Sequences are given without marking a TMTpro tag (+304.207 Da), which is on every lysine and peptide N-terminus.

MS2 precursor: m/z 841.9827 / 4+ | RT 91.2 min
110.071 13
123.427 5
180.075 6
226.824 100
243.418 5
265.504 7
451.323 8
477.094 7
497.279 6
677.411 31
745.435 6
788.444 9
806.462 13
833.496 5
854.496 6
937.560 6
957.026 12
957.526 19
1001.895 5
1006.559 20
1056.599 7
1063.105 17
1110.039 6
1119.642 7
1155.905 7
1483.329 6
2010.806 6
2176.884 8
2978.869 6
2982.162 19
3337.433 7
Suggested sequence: SLATFLVNEHPQTVAVILAHLEPEK
Reliability: 0.90
Molecular formula: C142[13C]14H252N34[15N]4O43
Monoisotopic mass: 3363.9052 Da
Intensity explained: 42%
Bond coverage: 9 of 24
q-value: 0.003
Measured neutral mass: 3363.902 Da
Marked peaks:
110.071 13 imm. H
123.427 5 ?
180.075 6 ?
226.824 100 ?
243.418 5 ?
265.504 7 ?
451.323 8 y1
477.094 7 ?
497.279 6 ?
677.411 31 b4
745.435 6 ?
788.444 9 y4-18
806.462 13 y4
833.496 5 ?
854.496 6 ?
937.560 6 b6
957.026 12 b15^2
957.526 19 b15^2 13C
1001.895 5 ?
1006.559 20 b16^2
1056.599 7 y6
1063.105 17 b17^2
1110.039 6 ?
1119.642 7 b18^2
1155.905 7 ?
1483.329 6 ?
2010.806 6 ?
2176.884 8 ?
2978.869 6 ?
2982.162 19 ?
3337.433 7 ?

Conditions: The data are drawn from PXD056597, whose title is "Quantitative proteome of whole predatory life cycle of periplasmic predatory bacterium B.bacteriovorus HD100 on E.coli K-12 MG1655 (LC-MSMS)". The sample was sourced from Bdellovibrio bacteriovorus HD100. Conditions of this sample: strain: HD100 and K-12 MG1655; material: cell pellet; genotype: wild type; medium: Ca/HEPES buffer. Proteolysis was carried out with trypsin. Acquisition was done on Orbitrap Fusion Lumos.